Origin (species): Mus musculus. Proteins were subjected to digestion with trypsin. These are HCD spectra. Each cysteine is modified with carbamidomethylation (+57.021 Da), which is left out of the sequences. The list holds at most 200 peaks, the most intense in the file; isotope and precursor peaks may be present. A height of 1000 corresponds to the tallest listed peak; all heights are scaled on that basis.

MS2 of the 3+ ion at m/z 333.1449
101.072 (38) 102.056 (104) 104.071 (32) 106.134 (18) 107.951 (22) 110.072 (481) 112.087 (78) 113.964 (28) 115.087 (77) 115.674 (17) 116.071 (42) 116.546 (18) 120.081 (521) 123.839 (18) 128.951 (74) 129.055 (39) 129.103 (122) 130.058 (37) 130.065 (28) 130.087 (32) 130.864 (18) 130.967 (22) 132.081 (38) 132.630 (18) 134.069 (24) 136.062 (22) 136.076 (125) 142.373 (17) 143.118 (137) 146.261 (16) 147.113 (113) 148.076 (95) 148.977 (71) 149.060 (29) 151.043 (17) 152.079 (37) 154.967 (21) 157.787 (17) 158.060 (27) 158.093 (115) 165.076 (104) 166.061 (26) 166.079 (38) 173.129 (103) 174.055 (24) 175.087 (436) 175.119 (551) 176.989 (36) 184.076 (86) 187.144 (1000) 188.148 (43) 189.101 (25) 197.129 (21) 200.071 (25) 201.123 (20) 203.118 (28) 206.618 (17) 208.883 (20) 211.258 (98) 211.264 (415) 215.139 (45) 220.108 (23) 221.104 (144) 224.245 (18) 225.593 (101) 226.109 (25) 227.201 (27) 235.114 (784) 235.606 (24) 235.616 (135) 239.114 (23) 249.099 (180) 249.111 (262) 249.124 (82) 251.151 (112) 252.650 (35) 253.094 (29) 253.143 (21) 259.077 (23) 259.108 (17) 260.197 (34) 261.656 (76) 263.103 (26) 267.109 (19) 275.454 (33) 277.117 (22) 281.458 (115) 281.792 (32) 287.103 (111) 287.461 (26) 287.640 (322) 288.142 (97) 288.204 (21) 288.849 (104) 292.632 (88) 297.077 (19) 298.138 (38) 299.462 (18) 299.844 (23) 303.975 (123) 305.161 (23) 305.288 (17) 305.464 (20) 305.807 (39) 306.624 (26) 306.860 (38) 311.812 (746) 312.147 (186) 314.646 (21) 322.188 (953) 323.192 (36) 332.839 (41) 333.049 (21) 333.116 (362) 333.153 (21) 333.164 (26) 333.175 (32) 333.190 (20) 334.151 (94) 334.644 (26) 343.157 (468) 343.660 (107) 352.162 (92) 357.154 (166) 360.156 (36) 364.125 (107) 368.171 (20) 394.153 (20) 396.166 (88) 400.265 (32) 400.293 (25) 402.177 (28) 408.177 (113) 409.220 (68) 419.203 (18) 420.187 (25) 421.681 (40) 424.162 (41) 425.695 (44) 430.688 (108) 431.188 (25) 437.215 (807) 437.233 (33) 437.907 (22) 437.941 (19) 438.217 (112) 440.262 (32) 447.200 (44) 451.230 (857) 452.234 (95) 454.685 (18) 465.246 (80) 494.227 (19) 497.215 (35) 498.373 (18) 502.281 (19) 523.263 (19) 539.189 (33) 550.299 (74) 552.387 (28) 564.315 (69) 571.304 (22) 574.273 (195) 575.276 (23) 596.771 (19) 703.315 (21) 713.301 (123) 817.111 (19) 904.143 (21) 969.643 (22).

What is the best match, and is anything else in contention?
M[Oxidation]FEHDFR [99%]

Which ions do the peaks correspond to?
102.056 Imm-E, 110.072 Imm-H, 112.087 Imm-R-17, 120.081 Imm-F, 158.093 y1-17, 175.119 y1, 287.640 y4^2+, 288.142 y4^2+ iso1, 305.161 y2-17, 311.812 precursor-64^3+, 312.147 precursor-64^3+ iso1, 322.188 y2, 323.192 y2 iso1, 343.157 y5-18^2+, 343.660 y5-18^2+ iso1, 352.162 y5^2+, 360.156 b3-64, 419.203 y3-18, 420.187 y3-17, 425.695 y6^2+, 437.215 y3, 497.215 b4-64, 574.273 y4, 575.276 y4 iso1, 703.315 y5

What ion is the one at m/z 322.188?
m/z 322.188 corresponds to y2, i.e. the last 2 residues (FR), charge 1+.

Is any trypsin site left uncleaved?
Missed sites: 0.

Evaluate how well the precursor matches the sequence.
By calculation the m/z is 333.1447, which means an error of +0.5 ppm.

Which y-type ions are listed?
y1, y2, y3, y4, y5 and y6.